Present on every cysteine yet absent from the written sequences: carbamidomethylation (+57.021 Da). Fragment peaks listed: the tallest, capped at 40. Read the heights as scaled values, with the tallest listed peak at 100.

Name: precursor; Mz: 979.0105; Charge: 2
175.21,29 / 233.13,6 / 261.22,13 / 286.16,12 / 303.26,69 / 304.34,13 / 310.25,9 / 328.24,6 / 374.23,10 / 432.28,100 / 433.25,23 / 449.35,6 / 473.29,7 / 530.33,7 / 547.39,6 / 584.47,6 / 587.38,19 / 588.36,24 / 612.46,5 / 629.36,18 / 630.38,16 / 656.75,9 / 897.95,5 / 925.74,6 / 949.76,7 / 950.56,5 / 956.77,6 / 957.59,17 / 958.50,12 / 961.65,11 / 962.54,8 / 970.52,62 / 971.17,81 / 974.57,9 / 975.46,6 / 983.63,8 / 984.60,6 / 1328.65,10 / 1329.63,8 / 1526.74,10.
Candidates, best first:
  YPIVRPQETQVVDEQR (confidence 99%)
Mods: none; Bond coverage: 9 of 15; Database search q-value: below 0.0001; Observed mass: 1956.006 Da; Order not fixed by the main ion series: Y1-P2, P6-E8, T9-V12
Peak annotations:
mz,ion
175.21,y(1)
303.26,y(2)
432.28,y(3)
547.39,y(4)
974.57,y(8)
1328.65,y(11)
261.22,b(2)
374.23,b(3)
473.29,b(4)
983.63,b(8)
286.16,y(2)-NH3
530.33,y(4)-NH3
957.59,y(8)-NH3
612.46,b(5)-NH3
233.13,a(2)
629.36,b(5) or y(5)-NH3
433.25,y(3) isotope
958.50,y(8)-NH3 isotope
975.46,y(8) isotope
984.60,b(8) isotope
1329.63,y(11) isotope

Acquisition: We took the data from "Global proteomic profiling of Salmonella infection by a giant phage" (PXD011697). Sample organism: Salmonella phage SPN3US. The sample: material: cells; medium: M9CA medium with glucose. Proteolysis: trypsin. Instrument: Orbitrap Fusion Lumos. Expect fragment mass errors of up to 0.5 m/z.